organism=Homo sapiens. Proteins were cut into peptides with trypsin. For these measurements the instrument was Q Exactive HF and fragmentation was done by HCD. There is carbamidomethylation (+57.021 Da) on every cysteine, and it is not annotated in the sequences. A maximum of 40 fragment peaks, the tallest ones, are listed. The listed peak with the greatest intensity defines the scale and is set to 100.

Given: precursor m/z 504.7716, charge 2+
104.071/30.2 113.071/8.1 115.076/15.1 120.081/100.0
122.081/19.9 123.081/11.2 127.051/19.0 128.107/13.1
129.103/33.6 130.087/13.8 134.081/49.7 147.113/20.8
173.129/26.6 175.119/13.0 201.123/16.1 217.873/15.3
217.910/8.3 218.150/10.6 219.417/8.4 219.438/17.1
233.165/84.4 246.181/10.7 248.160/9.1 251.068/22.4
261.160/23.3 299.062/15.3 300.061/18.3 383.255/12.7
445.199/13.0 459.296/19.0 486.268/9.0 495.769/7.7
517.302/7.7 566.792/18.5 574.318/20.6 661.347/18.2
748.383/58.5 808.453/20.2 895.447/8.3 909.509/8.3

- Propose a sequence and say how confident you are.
  IFSLEGTNK 98%

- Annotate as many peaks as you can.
  147.113 y(1); 661.347 y(6); 895.447 y(8); 261.160 b(2); 748.383 b(7); 129.103 y(1)-H2O; 130.087 y(1)-NH3; 233.165 a(2); 495.769 p-H2O^2+; 120.081 imm. F

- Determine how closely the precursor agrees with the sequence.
  The deviation from the calculated m/z of 504.7717 is -0.1 ppm.